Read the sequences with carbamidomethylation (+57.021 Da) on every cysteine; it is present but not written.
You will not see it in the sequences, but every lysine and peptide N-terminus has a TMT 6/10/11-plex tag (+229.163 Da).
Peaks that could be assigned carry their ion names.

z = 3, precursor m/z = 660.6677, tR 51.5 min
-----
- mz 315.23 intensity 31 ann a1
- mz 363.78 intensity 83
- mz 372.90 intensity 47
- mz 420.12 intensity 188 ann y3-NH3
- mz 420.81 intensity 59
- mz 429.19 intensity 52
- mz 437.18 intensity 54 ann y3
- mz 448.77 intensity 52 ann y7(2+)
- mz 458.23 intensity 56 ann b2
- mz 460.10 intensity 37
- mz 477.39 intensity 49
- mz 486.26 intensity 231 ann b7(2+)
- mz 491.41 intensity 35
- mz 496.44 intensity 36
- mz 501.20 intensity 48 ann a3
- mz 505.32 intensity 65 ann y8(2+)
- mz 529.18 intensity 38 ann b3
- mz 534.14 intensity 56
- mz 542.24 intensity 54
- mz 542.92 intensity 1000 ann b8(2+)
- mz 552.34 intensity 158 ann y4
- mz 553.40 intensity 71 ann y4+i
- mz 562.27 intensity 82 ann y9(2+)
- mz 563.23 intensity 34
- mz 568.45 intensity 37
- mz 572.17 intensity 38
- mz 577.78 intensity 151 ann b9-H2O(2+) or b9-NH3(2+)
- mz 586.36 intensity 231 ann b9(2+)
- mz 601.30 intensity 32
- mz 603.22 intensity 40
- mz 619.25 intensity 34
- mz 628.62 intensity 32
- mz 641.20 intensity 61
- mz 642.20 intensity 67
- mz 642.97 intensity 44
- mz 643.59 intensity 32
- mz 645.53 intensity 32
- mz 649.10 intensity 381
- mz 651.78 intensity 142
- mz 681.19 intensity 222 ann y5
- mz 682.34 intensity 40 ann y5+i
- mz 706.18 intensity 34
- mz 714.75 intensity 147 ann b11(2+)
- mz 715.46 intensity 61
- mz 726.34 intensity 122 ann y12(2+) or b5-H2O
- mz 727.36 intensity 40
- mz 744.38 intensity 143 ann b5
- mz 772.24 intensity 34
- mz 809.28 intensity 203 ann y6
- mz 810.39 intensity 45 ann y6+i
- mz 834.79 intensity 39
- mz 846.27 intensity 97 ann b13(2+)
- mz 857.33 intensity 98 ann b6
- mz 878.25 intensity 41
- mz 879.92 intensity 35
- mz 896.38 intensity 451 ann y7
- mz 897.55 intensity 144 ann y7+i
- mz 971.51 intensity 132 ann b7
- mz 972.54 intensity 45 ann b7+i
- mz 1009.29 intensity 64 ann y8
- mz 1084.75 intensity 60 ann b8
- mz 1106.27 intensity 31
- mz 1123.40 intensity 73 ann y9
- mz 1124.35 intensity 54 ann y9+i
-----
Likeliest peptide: LDAQSLNLSQEDFDR
Confidence: 99%
Close rivals: n/a
Theoretical neutral mass: 1978.9799 Da | Error: +0.7 ppm | From protein: Rab5 GDP/GTP exchange factor (RABGEF1, Q9UJ41) | Observed mass: 1978.981 Da | Order not fixed by the main ion series: L1-D2, Q4-S5, D14-R15

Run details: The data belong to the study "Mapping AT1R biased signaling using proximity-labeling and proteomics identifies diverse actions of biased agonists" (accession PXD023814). The sample under study is from Homo sapiens. The sample: material: cells (streptavidin-enriched proximity-labeled proteins); genotype: doxycycline-inducible AT1R-APEX overexpression; extract: biotin-streptavidin enrichment; method: TMT multiplexed labeling, Orbitrap. The proteins had been digested by trypsin. MS2 fragmentation method: CID. Expect fragment mass errors of up to 0.5 m/z.